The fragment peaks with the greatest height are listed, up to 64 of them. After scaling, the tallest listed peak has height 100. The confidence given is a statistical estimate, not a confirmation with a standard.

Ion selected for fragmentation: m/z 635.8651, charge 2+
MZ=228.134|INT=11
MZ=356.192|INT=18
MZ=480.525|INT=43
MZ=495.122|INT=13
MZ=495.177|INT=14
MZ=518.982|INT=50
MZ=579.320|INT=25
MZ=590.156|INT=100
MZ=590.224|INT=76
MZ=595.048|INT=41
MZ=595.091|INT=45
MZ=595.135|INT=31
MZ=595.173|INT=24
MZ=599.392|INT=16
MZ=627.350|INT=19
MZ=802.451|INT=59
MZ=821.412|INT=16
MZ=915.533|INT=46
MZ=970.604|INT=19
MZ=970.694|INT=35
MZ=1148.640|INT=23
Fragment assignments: 228.13 b2; 356.19 b3; 579.32 y10^2; 627.35 prec-NH3^2; 802.45 y7; 915.53 y8
Candidate: INQLNNGITRK - 90%
Chemical formula: C53H95N19O17
Matched intensity: 25%
Bonds covered: 4 of 10
Protein match: Actin (SS50377_17875, V6LDH3)
Position in protein: 306-316
Protein's organism: Spironucleus salmonicida
Stretches of unproven order: N5-K11

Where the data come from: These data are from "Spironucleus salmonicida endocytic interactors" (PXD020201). Sample origin: Spironucleus salmonicida. Sample details: extract: native anti-HA co-immunoprecipitation eluate. Peptides were generated by digestion with trypsin. MS used: Orbitrap Fusion Lumos.